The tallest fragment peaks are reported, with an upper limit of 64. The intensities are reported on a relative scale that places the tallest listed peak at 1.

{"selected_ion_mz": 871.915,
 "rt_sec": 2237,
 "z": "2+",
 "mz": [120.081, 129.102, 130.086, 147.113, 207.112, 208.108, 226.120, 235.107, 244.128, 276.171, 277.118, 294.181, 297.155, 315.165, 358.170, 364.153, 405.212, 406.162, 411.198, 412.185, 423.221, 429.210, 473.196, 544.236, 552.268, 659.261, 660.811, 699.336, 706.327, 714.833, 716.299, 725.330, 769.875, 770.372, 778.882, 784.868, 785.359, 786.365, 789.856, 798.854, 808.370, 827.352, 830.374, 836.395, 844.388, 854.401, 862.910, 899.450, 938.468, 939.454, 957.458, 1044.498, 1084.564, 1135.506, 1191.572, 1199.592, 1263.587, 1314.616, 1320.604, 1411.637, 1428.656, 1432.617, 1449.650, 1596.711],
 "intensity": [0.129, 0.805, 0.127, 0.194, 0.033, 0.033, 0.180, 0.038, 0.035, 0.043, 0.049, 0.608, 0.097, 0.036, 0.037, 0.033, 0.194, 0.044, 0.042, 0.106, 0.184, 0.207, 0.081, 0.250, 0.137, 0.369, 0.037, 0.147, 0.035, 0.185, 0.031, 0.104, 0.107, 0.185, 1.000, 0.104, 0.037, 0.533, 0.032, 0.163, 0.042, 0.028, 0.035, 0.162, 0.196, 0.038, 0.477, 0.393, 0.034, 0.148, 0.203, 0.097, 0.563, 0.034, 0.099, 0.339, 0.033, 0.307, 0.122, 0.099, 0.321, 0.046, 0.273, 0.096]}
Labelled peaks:
147.113: y1 +K
294.181: y2 +F
423.221: y3 +E
552.268: y4 +E
699.336: y5 +F
786.365: y6 +S
899.450: y7 +L
1084.564: y9 +GK
1199.592: y10 +D
1314.616: y11 +D
1428.656: y12 +N
714.833: y12^2+
778.882: y13^2+ +K
836.395: y14^2+ +D
315.165: b3 +ADK
429.210: b4 +N
544.236: b5 +D
659.261: b6 +D
844.388: b8 +GK
957.458: b9 +L
1044.498: b10 +S
1191.572: b11 +F
1320.604: b12 +E
660.811: b12^2+
1449.650: b13 +E
725.330: b13^2+
1596.711: b14 +F
798.854: b14^2+
129.102: y1-H2O
130.086: y1-NH3
276.171: y2-H2O
405.212: y3-H2O
1411.637: y12-NH3
706.327: y12-NH3^2+
769.875: y13-H2O^2+
770.372: y13-NH3^2+
297.155: b3-H2O
411.198: b4-H2O
412.185: b4-NH3
827.352: b8-NH3
939.454: b9-H2O
1432.617: b13-NH3
789.856: b14-H2O^2+
862.910: parent-H2O^2+
207.112: internal-SF-CO
235.107: internal-SF
244.128: internal-DK
277.118: internal-FE
358.170: internal-DKN
406.162: internal-FEE
473.196: internal-DKND
120.081: immonium F
Likeliest peptide: ADKNDDGKLSFEEFK, probability 99%
Mods: none
Theoretical neutral mass: 1741.8159 Da
Backbone bonds with an ion: 13 of 14
Neutral mass: 1741.815 Da
Residues the ladder does not order: G7-K8

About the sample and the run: The sample was prepared from Homo sapiens. Proteolysis: trypsin. How were the ions fragmented? By HCD.